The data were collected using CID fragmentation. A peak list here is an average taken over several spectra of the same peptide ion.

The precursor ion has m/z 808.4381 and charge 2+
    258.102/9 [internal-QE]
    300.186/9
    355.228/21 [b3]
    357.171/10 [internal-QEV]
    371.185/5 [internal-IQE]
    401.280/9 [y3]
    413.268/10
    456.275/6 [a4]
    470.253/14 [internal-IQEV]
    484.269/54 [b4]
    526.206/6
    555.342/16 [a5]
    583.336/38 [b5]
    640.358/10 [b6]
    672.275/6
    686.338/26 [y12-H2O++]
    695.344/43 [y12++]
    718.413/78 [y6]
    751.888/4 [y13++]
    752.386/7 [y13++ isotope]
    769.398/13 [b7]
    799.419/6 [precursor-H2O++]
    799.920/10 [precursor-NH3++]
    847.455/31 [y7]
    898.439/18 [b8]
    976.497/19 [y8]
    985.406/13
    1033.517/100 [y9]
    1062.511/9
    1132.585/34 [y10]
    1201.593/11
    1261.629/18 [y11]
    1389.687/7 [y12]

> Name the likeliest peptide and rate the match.
LIQEVGEEPGYLIR
Match confidence: 99%

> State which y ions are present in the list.
y3, y6, y7, y8, y9, y10, y11, y12 and y13.